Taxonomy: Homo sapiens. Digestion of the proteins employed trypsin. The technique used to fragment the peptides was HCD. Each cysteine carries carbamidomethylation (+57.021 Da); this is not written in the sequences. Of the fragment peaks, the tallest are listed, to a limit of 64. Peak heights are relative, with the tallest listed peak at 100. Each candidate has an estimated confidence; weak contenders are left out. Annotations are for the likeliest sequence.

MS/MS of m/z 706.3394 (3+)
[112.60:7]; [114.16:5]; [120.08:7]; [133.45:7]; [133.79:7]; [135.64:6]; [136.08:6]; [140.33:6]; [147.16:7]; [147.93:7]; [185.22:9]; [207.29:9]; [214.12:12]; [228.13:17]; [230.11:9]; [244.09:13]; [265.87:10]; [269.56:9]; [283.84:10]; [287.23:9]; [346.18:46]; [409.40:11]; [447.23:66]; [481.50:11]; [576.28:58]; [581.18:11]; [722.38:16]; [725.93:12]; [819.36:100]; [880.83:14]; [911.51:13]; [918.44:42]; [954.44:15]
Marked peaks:
- y3, 346.18
- y4, 447.23
- y5, 576.28
- y7, 819.36
- y8, 918.44
- b8-H2O, 954.44
- internal VN, 214.12
- internal VQ, 228.13
- internal NE, 244.09
- imm. F, 120.08
- imm. Y, 136.08
Peptide call: YTVQFTTMVQVNEETGNR
Confidence in the match: fairly high, 90%
Chemical formula: C90H141N25O32S
Theoretical neutral mass: 2115.9895 Da
Mass error: +3.2 ppm
Bond coverage: 5 of 17
From protein: E3 ubiquitin-protein ligase HUWE1 (HUWE1, Q7Z6Z7)
Protein positions: 1658-1675
Taxon: Homo sapiens
Neutral mass: 2115.996 Da